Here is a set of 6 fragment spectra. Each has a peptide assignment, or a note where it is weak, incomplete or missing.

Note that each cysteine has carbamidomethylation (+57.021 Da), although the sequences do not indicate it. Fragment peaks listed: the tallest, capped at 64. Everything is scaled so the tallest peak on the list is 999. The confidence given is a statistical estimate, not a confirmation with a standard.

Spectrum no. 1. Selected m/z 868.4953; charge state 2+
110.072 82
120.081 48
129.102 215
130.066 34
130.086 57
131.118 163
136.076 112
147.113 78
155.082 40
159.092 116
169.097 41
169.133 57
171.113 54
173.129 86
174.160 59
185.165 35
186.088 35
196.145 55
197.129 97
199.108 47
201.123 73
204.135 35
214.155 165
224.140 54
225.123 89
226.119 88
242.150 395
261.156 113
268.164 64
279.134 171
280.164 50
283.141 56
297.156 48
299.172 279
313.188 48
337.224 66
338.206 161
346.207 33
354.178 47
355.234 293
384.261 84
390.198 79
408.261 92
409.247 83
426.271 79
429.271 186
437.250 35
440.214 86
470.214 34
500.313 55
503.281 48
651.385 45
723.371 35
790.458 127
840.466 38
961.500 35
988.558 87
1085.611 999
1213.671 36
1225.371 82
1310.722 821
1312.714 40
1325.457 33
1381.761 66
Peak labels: 790.458 -> y8 | 988.558 -> y10 | 1085.611 -> y11 | 1213.671 -> y13 | 1310.722 -> y14 | 1381.761 -> y15 | 242.150 -> b2 | 355.234 -> b3 | 426.271 -> b4 | 651.385 -> b7 | 437.250 -> y9-H2O++ | 224.140 -> b2-H2O | 225.123 -> b2-NH3 | 337.224 -> b3-H2O | 338.206 -> b3-NH3 | 408.261 -> b4-H2O | 409.247 -> b4-NH3 | 214.155 -> a2 | 155.082 -> int PG | 169.097 -> int AP | 171.113 -> int LG | 199.108 -> int PT | 226.119 -> int APG | 268.164 -> int PLG | 297.156 -> int APGA
Proposed peptide: QLLAPGAPPTPGPPLGPR (fairly high, 90%)
Mods: none | Matched intensity: 57% | Protein's organism: Mus musculus

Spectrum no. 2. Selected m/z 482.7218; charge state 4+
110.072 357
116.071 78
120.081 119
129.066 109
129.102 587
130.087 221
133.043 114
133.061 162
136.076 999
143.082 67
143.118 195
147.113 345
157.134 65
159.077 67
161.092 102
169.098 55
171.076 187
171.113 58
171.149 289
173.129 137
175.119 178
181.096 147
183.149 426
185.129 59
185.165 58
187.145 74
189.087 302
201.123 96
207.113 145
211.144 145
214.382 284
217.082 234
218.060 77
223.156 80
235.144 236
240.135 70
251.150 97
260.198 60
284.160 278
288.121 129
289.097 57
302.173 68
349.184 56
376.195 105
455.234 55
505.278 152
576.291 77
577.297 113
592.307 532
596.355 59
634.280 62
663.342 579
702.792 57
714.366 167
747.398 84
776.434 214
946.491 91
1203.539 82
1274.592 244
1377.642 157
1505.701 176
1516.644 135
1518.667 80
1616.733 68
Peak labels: 147.113 -> y1 | 1377.642 -> y11 | 1505.701 -> y13 | 129.102 -> y1-H2O | 130.087 -> y1-NH3 | 1203.539 -> y9-H2O | 235.144 -> a2 | 289.097 -> int CGA | 110.072 -> immonium H | 133.043 -> immonium C(cam) | 136.076 -> immonium Y
Proposed peptide: VYCGAGVQKEHEEYMK (low, 60%)

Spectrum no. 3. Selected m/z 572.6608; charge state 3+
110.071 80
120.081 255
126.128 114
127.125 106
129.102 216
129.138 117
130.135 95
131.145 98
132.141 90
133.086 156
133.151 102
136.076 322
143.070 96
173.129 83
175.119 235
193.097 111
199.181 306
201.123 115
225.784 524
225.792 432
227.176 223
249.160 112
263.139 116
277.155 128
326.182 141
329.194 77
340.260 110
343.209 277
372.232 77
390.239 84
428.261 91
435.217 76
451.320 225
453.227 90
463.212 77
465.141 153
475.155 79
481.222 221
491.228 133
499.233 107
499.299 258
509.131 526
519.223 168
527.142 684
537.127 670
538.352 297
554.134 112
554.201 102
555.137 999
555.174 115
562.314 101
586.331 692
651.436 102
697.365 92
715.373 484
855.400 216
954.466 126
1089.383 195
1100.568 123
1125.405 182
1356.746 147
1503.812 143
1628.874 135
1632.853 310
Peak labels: 175.119 -> y1 | 343.209 -> y3 | 499.299 -> y5 | 586.331 -> y6 | 715.373 -> y7 | 1100.568 -> y11 | 227.176 -> b2 | 340.260 -> b3 | 326.182 -> y3-NH3 | 697.365 -> y7-H2O | 1356.746 -> b13-NH3 | 199.181 -> a2 | 390.239 -> int LIY | 136.076 -> immonium Y
Proposed peptide: LLIYLASNLESGVPAR (high, 99%)
Mods: none | Matched intensity: 26%

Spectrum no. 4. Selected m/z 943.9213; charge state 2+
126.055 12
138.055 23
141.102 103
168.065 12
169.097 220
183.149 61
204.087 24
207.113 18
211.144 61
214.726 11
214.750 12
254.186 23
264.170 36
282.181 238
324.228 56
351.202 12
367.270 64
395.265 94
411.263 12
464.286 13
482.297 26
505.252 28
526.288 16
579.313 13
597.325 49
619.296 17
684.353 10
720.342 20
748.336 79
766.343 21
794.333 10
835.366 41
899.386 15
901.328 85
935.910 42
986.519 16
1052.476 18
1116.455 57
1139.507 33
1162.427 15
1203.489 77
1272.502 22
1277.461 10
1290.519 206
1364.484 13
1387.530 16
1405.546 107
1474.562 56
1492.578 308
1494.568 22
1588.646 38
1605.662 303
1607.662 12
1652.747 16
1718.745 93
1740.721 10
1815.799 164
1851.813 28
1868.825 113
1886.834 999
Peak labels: 619.296 -> y5 | 720.342 -> y6 | 835.366 -> y7 | 1815.799 -> y15 | 1052.476 -> b9 | 1740.721 -> b15 | 899.386 -> y15-H2O++ | 1886.834 -> precursor
Proposed peptide: AM(ox)AQQVFM(ox)LDTQCSPK (fairly high, 90%)
Mods: oxidation on M2 and oxidation on M8 | Matched intensity: 30% | Protein's organism: Mus musculus

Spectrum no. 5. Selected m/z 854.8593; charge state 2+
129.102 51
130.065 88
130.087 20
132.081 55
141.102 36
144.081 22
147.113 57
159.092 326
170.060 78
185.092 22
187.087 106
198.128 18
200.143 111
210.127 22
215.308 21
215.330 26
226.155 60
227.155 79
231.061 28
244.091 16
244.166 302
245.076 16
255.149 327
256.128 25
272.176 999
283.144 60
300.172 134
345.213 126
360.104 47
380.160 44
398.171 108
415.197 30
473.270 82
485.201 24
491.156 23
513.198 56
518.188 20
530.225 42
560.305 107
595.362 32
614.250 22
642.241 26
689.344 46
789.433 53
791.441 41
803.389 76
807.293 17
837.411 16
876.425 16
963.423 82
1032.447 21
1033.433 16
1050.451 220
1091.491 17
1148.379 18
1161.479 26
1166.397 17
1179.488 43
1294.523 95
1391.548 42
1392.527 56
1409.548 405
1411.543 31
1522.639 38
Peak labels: 147.113 -> y1 | 244.166 -> y2 | 345.213 -> y3 | 473.270 -> y5 | 560.305 -> y6 | 689.344 -> y7 | 803.389 -> y8 | 963.423 -> y9 | 1050.451 -> y10 | 1179.488 -> y11 | 1294.523 -> y12 | 1409.548 -> y13 | 1522.639 -> y14 | 300.172 -> b2 | 415.197 -> b3 | 530.225 -> b4 | 129.102 -> y1-H2O | 130.087 -> y1-NH3 | 226.155 -> y2-H2O | 1032.447 -> y10-H2O | 1033.433 -> y10-NH3 | 1161.479 -> y11-H2O | 1391.548 -> y13-H2O | 1392.527 -> y13-NH3 | 272.176 -> a2 | 231.061 -> int DD | 244.091 -> int NE | 245.076 -> int DE | 360.104 -> int DDE | 491.156 -> int ESCN | 159.092 -> immonium W
Proposed peptide: WIDDESCNESGATPK (high, 99%)
Mods: only the fixed ones | Matched intensity: 69% | Protein's organism: Mus musculus

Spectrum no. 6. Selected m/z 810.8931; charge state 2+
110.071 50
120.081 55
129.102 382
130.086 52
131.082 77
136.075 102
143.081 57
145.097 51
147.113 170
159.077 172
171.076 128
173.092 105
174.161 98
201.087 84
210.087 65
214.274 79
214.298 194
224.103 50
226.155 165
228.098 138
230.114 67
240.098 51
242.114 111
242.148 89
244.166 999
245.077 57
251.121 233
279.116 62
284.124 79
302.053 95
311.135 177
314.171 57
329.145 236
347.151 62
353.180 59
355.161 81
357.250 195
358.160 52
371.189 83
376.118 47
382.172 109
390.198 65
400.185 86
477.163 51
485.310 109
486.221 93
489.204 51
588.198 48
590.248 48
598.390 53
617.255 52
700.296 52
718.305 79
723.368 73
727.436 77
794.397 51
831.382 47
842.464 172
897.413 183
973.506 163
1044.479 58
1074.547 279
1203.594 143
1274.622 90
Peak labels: 147.113 -> y1 | 244.166 -> y2 | 357.250 -> y3 | 485.310 -> y4 | 598.390 -> y5 | 727.436 -> y6 | 842.464 -> y7 | 973.506 -> y8 | 1074.547 -> y9 | 1203.594 -> y10 | 1274.622 -> y11 | 159.077 -> b2 | 129.102 -> y1-H2O | 130.086 -> y1-NH3 | 226.155 -> y2-H2O | 228.098 -> b3-H2O | 329.145 -> b4-H2O | 400.185 -> b5-H2O | 131.082 -> a2 | 145.097 -> int TA-CO | 173.092 -> int TA | 201.087 -> int AE | 242.148 -> int IQ | 245.077 -> int DE | 358.160 -> int DEI | 376.118 -> int MDE | 477.163 -> int ETMD | 486.221 -> int DEIQ | 489.204 -> int MDEI
Proposed peptide: ASSTAETMDEIQIPK (high, 99%)
Mods: none | Matched intensity: 60% | Protein's organism: Mus musculus

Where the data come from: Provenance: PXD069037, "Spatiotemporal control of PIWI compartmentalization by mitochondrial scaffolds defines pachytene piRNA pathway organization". organism=Mus musculus. The study asks how the mitochondrial scaffold protein ASZ1 organises pachytene piRNA biogenesis. ASZ1 was immunoprecipitated from adult wild-type mouse testes, with rabbit IgG as the control, and co-purifying proteins were identified by mass spectrometry. Enzyme used for proteolysis: trypsin. What were the spectra measured on? Q Exactive. The software merged each recognised isotope cluster into one peak at charge 1.